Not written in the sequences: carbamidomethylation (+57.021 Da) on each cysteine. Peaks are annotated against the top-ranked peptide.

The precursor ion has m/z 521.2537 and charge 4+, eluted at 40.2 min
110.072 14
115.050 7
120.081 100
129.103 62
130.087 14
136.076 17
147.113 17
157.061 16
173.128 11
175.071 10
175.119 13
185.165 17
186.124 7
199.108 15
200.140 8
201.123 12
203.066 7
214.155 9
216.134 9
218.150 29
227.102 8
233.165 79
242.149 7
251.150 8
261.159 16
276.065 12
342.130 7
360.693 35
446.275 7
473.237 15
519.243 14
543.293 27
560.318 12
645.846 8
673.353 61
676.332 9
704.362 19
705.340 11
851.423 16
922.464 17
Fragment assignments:
120.08 imm(F)
129.10 y1-H2O
130.09 y1-NH3
147.11 y1
200.14 y2-H2O
201.12 y2-NH3
218.15 y2
342.13 int(PED)
446.28 b4
519.24 y5
543.29 b5-NH3
560.32 b5
704.36 y7
851.42 y8
922.46 y9
Proposed peptides:
1) KVFANPEDCVAFGKGEN[+0.9840]AK [0.90]
Theoretical neutral mass: 2080.9888 Da | Error: -1.5 ppm | Bonds covered: 8 of 18 | Protein match: Microsomal glutathione S-transferase 1 (MGST1, P10620) | Position in protein: 42-60 | Taxon: Homo sapiens | Residues the ladder does not order: K1-A4, P6-V10, G13-K14, G15-N17

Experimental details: The analysed material came from Homo sapiens. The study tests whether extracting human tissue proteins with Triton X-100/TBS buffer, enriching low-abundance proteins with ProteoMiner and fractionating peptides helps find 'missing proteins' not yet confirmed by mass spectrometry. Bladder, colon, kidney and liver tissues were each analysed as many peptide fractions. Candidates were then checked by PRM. Recorded for this sample: material: liver tissue; method: LC-MS/MS, Q Exactive HF. Proteins were cut into peptides with trypsin. The spectra were recorded with HCD fragmentation.